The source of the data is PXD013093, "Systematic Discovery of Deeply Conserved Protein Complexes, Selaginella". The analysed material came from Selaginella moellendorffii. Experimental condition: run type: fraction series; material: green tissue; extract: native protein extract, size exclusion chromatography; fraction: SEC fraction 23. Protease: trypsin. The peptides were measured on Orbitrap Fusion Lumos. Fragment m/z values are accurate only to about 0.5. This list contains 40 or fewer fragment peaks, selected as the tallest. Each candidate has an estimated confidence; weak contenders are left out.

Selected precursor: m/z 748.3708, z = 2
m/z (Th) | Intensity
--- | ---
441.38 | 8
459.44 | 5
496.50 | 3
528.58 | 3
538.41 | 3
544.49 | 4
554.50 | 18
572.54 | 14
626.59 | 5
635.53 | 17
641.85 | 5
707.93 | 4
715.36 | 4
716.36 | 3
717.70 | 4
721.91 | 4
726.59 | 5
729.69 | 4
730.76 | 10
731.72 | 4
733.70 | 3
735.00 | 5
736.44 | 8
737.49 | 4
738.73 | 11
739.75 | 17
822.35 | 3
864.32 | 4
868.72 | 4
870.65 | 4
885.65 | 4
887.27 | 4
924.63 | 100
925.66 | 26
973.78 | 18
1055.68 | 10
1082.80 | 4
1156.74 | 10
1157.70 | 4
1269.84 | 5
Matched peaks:
- y4, 538.41
- y8, 924.63
- y9, 1055.68
- y9²⁺, 528.58
- y10, 1156.74
- y11, 1269.84
- y11²⁺, 635.53
- b4, 441.38
- b5, 572.54
- b5-H2O, 554.50
- a5, 544.49
- precursor-H2O²⁺, 739.75
- y8+i, 925.66
- y10+i, 1157.70
Best match: LILTMPASMSM[+15.9949]ER, 0.60 or LILTMPASM[+15.9949]SMER, 0.30
Observed mass: 1494.727 Da